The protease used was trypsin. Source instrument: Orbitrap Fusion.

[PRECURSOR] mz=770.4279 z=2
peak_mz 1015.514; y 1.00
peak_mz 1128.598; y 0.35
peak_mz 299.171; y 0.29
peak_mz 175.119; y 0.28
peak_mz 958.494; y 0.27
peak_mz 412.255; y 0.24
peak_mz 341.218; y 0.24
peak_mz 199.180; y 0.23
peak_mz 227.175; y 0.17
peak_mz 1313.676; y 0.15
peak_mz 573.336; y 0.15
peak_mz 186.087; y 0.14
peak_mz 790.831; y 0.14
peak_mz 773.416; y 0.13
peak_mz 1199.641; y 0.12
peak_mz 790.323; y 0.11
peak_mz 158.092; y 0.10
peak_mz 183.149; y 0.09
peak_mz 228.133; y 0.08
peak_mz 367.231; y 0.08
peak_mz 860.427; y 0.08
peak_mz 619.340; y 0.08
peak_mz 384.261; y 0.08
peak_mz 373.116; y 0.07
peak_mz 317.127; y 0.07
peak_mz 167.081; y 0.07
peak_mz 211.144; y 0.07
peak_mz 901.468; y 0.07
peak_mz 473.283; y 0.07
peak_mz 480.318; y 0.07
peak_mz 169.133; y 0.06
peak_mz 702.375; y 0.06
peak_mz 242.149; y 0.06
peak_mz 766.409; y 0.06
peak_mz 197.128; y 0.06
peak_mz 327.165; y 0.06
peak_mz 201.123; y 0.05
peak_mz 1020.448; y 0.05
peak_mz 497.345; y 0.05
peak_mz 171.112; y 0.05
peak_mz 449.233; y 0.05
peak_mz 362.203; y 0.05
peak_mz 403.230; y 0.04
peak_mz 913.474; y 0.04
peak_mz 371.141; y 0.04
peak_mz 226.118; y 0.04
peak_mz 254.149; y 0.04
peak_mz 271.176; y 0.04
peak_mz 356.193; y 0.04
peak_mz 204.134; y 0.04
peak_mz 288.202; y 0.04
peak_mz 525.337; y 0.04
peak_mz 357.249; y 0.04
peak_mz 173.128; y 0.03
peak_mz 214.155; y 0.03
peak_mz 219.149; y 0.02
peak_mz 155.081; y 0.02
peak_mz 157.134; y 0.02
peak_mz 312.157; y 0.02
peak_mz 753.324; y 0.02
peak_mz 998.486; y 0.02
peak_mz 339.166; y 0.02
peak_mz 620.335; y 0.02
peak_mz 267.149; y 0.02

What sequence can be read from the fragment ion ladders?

With a charge of 2+, the precursor at m/z 770.4279 amounts to 1538.841 Da as a neutral molecule.

Beginning at water plus a proton (19.018), read the y ions from the C-terminus:
y1 175.119: +156.101 = R
y3 403.230: +228.111 = possibly D + L/I, or E + V, or M + P (order not shown)
y5 573.336: +170.106 = possibly A + V, or G + L/I (order not shown)
y6 702.375: +129.039 = E
y7 773.416: +71.041 = A
y8 901.468: +128.052 = Q
y9 958.494: +57.026 = G
y10 1015.514: +57.020 = G
y11 1128.598: +113.084 = L/I
y12 1199.641: +71.043 = A
y13 1313.676: +114.035 = N
From: last y ion; to: whole peptide (MH+); difference: 226.17 = a mass that would fit L/I + L/I

b ions in order from the N-terminus, measured from a proton (1.007):
b2 227.175: +226.168 = a mass that would fit L/I + L/I
b3 341.218: +114.043 = N
b4 412.255: +71.037 = A
b5 525.337: +113.082 = L/I

Together the steps give [226.168]NALGGQAE[170.106][228.111]R, with each open stretch written as its mass. L stands for leucine or isoleucine, which have the same mass.

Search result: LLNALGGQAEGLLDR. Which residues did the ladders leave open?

LL weighs 226.168, for the gap of 226.168.
GL weighs 170.106, for the gap of 170.106.
LD weighs 228.111, for the gap of 228.111.
The whole peptide comes to 1538.842 Da, against 1538.841 measured.

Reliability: high, 99%
Peak assignments:
1015.514 y10
1128.598 y11
299.171 internal-LNA
175.119 y1
958.494 y9
412.255 b4
341.218 b3
199.180 a2
227.175 b2
1313.676 y13
573.336 y5
186.087 internal-NA
773.416 y7
1199.641 y12
158.092 y1-NH3
228.133 internal-LN
384.261 a4
901.468 y8
702.375 y6
242.149 internal-ALG
497.345 a5
171.112 internal-LG
403.230 y3
356.193 internal-NALG
525.337 b5
998.486 y10-NH3